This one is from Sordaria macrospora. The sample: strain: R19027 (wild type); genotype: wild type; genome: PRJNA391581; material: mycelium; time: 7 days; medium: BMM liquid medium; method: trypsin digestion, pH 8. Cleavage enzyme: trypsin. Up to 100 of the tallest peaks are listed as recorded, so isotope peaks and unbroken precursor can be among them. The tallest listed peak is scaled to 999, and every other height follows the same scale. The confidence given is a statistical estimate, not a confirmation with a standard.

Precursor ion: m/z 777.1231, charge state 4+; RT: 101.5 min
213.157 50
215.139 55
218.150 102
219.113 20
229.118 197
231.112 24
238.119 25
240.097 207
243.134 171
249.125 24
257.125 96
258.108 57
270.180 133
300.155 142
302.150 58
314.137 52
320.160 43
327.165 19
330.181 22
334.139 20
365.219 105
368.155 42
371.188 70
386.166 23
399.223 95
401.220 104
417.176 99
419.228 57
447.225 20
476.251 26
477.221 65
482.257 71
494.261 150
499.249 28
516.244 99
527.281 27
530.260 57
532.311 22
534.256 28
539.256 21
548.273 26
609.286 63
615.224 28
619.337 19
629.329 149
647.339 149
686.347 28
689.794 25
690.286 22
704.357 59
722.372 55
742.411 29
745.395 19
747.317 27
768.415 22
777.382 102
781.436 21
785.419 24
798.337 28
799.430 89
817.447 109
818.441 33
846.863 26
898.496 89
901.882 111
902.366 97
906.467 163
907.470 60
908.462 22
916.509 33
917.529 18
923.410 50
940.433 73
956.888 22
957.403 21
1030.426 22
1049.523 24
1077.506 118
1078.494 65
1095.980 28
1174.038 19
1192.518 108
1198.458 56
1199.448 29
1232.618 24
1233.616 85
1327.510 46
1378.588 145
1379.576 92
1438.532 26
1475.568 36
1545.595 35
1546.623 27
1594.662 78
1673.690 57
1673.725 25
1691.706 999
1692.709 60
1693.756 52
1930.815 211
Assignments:
ion	m/z
y2	218.150
y3	365.219
y4	494.261
y5	609.286
y6	722.372
y7	940.433
y8	1077.506
y8 2+	539.256
y9	1192.518
y11	1378.588
y11 2+	689.794
y12 2+	747.317
y13	1594.662
y14	1691.706
b2	229.118
b3	300.155
b4	447.225
b5	548.273
b6	647.339
b8	817.447
b9	916.509
y4-H2O	476.251
y6-H2O	704.357
y7-NH3	923.410
y14-H2O	1673.725
y15-NH3 2+	901.882
y16-NH3	1930.815
y17-NH3 2+	1030.426
b5-H2O	530.260
b6-H2O	629.329
b7-H2O	742.411
b8-H2O	799.430
b9-H2O	898.496
a4	419.228
int LE-CO	215.139
int AF	219.113
int FT-H2O	231.112
int EQ-H2O	240.097
int LE	243.134
int FT	249.125
int QQ	257.125
int EQ	258.108
int VIG	270.180
int AFT-H2O	302.150
int PTD	314.137
int AFT	320.160
int QPT	327.165
int DAF	334.139
int EQQ-H2O	368.155
int EQQ	386.166
int GVLE	399.223
int LEQQ	499.249
int PTDGED	615.224
y14 13C	1692.709
Putative peptide: LDAFTVIGVLEQQPTDGEDHW[+31.9898]LDEFAK, very likely
Mods: dioxidation on W21
Monoisotopic mass: 3104.4615 Da
Precursor mass error: +0.6 ppm
Protein: BTB domain-containing protein (SMACR_07310, A0A8S8ZHR1)
Taxon: Sordaria macrospora
Neutral mass: 3104.463 Da
Order not fixed by the main ion series: L1-D2, I7-G8, L10-Q13, G17-E18, A26-K27